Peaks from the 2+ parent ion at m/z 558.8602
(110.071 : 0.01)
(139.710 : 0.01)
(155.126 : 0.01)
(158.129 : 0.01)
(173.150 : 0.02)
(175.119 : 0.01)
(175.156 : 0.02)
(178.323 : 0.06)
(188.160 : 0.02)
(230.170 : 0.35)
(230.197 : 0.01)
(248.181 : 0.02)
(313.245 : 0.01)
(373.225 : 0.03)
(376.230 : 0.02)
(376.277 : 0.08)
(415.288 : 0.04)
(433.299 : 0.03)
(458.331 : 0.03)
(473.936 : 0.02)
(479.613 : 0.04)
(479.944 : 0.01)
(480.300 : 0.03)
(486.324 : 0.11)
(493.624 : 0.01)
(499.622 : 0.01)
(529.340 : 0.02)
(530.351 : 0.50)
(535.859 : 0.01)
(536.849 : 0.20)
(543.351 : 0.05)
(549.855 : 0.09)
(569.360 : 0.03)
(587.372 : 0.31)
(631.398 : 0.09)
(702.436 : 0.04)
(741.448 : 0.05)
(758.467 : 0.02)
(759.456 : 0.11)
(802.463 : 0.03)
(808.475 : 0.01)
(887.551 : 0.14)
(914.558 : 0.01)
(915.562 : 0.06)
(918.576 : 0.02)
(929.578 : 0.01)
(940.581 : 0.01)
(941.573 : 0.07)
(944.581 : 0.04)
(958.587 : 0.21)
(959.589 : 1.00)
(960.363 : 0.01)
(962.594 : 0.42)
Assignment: K[+229.1629]GATPGK[+229.1629]
Confidence: moderate
Next best: [+229.1629]-KGATPGK[+229.1629] (very weak)
The fragments leave the site open.
Protein match: Nucleolin (NCL, P19338) | Protein positions: 110-116 | Neutral mass: 1115.706 Da
Explained peaks, assuming the first:
530.351: y3
230.170: cleaved tag
587.372: b4
759.456: y6
486.324: b3
549.855: parent-H2O^2
631.398: y4
376.277: y1
741.448: b6
702.436: y5
415.288: b2
458.331: a3
433.299: y2
569.360: b4-H2O

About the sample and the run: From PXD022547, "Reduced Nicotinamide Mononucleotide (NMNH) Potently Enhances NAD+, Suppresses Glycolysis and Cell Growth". Sample from Homo sapiens. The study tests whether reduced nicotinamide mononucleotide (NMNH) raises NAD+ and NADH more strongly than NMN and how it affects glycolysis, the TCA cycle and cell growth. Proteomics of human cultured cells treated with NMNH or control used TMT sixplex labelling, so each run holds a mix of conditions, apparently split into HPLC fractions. Sample details: material: cultured cells. enzyme=trypsin. These are HCD spectra acquired on Orbitrap Fusion Lumos.